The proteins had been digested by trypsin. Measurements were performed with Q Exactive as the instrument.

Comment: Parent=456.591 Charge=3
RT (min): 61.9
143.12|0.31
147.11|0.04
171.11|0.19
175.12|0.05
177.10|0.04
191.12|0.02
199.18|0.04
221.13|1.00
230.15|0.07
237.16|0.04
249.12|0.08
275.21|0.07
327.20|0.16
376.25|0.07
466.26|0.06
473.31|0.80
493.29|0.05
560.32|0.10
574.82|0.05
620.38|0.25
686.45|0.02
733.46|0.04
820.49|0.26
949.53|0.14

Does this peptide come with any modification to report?
Negative.

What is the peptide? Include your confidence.
TFGLESLFPTKK (prob. 0.99)

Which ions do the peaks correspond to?
143.12 is internal GL-CO; 147.11 is y1; 171.11 is internal GL; 221.13 is a2; 230.15 is internal TK; 237.16 is y4²⁺; 249.12 is b2; 275.21 is y2; 327.20 is internal PTK; 376.25 is y3; 466.26 is y8-H2O²⁺; 473.31 is y4; 560.32 is y10²⁺; 620.38 is y5; 733.46 is y6; 820.49 is y7; 949.53 is y8

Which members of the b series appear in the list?
b2.

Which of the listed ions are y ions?
y1, y2, y3, y4, y5, y6, y7, y8 and y10.

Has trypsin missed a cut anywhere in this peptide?
1: after K11.

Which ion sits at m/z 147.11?
m/z: 147.11 | Ion: y1 | Description: the last residue (K), charge 1+